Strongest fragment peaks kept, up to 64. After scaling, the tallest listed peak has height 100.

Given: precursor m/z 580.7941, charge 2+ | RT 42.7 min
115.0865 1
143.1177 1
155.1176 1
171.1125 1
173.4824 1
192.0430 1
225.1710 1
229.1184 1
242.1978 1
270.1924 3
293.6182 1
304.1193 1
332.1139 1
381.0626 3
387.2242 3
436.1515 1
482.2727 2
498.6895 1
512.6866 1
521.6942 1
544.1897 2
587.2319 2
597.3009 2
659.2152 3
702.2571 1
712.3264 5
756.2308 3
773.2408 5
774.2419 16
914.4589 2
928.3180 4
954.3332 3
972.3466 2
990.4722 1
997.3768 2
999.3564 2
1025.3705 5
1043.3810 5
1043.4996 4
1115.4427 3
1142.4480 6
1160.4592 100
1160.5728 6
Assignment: GLEDSKANVEV [high, 90%]
Molecular formula: C48H81N13O20 | Intensity explained: 8% | Cleavages seen: 3 of 10 | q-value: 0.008 | From protein: Zinc finger homeobox protein 4 (ZFHX4, Q86UP3) | Protein positions: 1288-1298 | Species: Homo sapiens | Observed mass: 1159.574 Da
What each peak is: 143.1177 = a2, 171.1125 = b2, 229.1184 = y2-H2O, 914.4589 = b9, 990.4722 = y9, 1043.4996 = b10, 1160.5728 = precursor

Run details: This sample is of Homo sapiens origin. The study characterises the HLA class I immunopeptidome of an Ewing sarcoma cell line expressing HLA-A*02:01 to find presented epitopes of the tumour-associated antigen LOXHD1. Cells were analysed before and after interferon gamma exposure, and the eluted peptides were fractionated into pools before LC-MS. Sample conditions: run type: fraction series; strain: SK-N-MC expressing HLA-A*02:01; material: cells; health: Ewing sarcoma; treatment: untreated; extract: HLA class I peptides (bb7.2 immunoprecipitation); fraction: 3. Protease digestion: not performed. Note that the instrument was Orbitrap Fusion.